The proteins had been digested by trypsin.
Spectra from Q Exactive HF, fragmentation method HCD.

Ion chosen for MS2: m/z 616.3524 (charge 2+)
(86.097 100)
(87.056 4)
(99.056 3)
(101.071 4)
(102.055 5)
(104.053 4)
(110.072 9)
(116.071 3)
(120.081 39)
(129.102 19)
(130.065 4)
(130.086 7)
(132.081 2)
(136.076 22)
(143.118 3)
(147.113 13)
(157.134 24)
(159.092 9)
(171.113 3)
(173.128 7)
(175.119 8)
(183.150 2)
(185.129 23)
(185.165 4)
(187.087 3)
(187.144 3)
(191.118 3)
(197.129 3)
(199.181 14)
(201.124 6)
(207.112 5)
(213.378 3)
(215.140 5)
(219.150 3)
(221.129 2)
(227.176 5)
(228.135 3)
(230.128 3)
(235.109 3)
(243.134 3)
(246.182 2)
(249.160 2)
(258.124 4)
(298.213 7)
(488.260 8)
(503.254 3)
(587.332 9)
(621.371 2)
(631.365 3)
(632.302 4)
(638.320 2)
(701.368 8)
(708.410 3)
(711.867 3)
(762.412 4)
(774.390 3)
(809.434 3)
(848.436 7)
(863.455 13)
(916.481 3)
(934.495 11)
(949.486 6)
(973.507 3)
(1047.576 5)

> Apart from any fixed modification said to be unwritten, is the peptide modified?
Modifications to report: none.

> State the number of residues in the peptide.
Length: 11 residues.

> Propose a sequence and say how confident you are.
ALLATMEELIK (99%)

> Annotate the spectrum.
* 147.113 = y1 +K
* 631.365 = y5
* 762.412 = y6 +M
* 863.455 = y7 +T
* 934.495 = y8 +A
* 1047.576 = y9 +L
* 185.129 = b2 +AL
* 298.213 = b3 +L
* 129.102 = y1-H2O
* 130.086 = y1-NH3
* 916.481 = y8-H2O
* 157.134 = a2
* 199.181 = LL-CO internal
* 215.140 = EL-CO internal
* 227.176 = LL internal
* 243.134 = EL internal
* 86.097 = imm L/I
* 102.055 = imm E
* 104.053 = imm M

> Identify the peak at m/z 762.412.
The ion observed at m/z 762.412 is y6. It represents the last 6 residues (MEELIK), charge 1+.

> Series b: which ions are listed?
b2 and b3.

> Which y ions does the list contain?
y1, y5, y6, y7, y8 and y9.